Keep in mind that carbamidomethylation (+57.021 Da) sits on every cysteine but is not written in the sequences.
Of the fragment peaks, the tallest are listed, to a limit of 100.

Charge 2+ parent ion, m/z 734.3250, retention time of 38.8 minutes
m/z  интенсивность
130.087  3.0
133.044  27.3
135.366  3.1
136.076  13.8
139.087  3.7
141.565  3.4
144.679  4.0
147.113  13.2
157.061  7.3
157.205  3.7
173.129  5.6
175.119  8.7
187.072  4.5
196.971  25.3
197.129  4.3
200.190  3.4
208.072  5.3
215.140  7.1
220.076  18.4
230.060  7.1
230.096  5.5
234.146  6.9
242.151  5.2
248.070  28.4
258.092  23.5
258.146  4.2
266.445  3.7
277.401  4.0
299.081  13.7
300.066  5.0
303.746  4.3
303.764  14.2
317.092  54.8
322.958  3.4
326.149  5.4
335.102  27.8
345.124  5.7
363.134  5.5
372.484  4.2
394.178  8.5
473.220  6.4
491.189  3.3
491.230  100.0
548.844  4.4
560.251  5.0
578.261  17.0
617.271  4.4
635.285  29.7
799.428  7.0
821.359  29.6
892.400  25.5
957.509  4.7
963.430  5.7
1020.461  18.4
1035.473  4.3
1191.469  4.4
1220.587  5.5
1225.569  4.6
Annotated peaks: 147.113: y1, 234.146: y2, 394.178: y3, 491.230: y4, 578.261: y5, 635.285: y6, 821.359: y7, 892.400: y8, 963.430: y9, 1020.461: y10, 248.070: b2, 335.102: b3, 130.087: y1-NH3, 473.220: y4-H2O, 560.251: y5-H2O, 617.271: y6-H2O, 230.060: b2-H2O, 317.092: b3-H2O, 133.044: a1, 220.076: a2, 230.096: internal-PC-CO, 242.151: internal-LGA, 258.092: internal-PC, 258.146: internal-SLG, 345.124: internal-SPC
Putative peptide: CSSLGAAWGSPCSK (prob. 99%)
Formula: C60H94N18O21S2
Calculated mass: 1466.6282 Da
Error: +4.9 ppm
Matched intensity: 70%
Bonds covered: 12 of 13
Organism: Equus caballus
Observed mass: 1466.635 Da
Cleavage: one end was not made by the enzyme

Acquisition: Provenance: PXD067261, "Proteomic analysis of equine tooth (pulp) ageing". Taxon: Equus caballus. Sample conditions: material: dental pulp of cheek tooth; extract: guanidine hydrochloride extract. The peptides result from digestion with trypsin. The data come from Q Exactive HF.